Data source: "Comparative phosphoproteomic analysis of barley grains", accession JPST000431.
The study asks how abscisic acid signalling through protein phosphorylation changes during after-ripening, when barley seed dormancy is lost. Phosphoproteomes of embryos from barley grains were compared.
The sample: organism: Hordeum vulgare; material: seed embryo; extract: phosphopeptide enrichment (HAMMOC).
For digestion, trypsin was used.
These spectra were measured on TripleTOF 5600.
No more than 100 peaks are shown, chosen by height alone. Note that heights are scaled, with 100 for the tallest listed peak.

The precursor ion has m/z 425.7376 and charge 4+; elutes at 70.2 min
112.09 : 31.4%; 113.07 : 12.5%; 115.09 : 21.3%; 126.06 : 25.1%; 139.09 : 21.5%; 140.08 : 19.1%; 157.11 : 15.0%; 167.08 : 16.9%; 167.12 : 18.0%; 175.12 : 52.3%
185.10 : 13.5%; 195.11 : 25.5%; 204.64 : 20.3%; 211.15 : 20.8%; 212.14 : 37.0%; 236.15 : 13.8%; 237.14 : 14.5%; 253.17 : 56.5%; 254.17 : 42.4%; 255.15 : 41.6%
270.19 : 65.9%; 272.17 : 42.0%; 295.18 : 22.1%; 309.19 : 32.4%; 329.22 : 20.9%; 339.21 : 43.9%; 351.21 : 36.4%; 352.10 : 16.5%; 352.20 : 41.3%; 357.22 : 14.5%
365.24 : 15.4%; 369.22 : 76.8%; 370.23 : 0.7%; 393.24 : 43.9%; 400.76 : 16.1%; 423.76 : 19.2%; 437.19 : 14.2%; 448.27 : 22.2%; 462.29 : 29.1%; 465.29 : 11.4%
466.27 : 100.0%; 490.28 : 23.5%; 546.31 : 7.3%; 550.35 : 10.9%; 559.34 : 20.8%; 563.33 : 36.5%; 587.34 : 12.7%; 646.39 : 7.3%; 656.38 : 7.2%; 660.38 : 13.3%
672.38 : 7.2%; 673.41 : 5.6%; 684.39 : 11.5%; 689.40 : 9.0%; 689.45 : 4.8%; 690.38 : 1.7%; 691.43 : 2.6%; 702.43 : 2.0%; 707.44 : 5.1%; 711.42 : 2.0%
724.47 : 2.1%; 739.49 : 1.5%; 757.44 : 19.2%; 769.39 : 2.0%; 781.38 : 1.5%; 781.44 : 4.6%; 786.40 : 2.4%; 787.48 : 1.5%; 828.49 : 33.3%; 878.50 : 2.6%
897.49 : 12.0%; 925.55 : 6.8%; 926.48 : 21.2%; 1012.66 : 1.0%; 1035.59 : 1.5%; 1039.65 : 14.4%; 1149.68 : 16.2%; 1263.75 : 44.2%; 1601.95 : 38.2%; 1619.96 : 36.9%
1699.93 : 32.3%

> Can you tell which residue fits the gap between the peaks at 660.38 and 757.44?
Between the peaks lies a gap of 97.06, matching proline (P), for which the residue mass is 97.05.

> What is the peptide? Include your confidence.
LRS(+79.97)PPRRPPPPPPR, probability 0.99

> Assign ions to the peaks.
175.12 (y1); 272.17 (y2); 369.22 (y3); 466.27 (y4); 563.33 (y5); 660.38 (y6); 757.44 (y7); 357.22 (y9^3+); 1263.75 (y11); 270.19 (b2); 437.19 (b3); 157.11 (y1-H2O); 255.15 (y2-NH3); 351.21 (y3-H2O); 352.20 (y3-NH3); 448.27 (y4-H2O); 546.31 (y5-NH3); 1149.68 (y10-NH3); 253.17 (b2-NH3); 339.21 (b3-H3PO4); 769.39 (b6-H2O); 926.48 (b7-NH3); 1699.93 (p); 167.12 (internal PP-CO); 195.11 (internal PP); 112.09 (immonium R-NH3); 370.23 (y3 M+1)

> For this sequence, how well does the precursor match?
Calculation gives m/z 425.7372, hence an error of +1.0 ppm.

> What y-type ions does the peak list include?
y1, y2, y3, y4, y5, y6, y7, y9 and y11.

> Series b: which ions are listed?
b2 and b3.